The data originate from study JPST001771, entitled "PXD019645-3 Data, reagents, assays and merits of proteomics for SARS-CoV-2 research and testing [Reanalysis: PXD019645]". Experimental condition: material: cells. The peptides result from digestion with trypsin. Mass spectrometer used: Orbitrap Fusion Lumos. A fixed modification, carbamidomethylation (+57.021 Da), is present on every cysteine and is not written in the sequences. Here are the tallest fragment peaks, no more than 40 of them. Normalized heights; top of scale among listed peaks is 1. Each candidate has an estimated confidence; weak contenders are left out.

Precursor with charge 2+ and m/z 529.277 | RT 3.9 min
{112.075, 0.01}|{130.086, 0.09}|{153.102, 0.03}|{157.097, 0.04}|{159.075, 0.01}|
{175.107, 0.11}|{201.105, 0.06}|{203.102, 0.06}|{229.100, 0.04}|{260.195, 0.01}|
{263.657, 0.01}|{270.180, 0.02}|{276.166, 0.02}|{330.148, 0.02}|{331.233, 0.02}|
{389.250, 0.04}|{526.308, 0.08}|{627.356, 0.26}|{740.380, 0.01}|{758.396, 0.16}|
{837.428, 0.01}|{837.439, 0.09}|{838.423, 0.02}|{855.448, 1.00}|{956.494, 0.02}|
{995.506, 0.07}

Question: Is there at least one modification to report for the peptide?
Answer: None to report.

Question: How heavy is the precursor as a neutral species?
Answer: It comes to 1056.539 Da, via (m/z − 1.00728) × 2.

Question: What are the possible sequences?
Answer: TTPMTHLTR [confident, 99%]

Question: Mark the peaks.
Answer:
- a2, 175.107
- int PM-CO, 201.105
- b2, 203.102
- int PM, 229.100
- y4 2+, 263.657
- y2, 276.166
- int TPM, 330.148
- y3, 389.250
- y4, 526.308
- y5, 627.356
- y6-H2O, 740.380
- y6, 758.396
- y7-H2O, 837.439
- y7-NH3, 838.423
- y7, 855.448
- y8, 956.494

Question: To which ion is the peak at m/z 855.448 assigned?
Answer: Ion y7 is the peak at m/z 855.448: the last 7 residues (PMTHLTR), charge 1+.

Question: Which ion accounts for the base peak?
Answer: The m/z 855.448 peak is y7, meaning the last 7 residues (PMTHLTR), charge 1+.

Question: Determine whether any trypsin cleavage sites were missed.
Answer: Missed cleavages: none.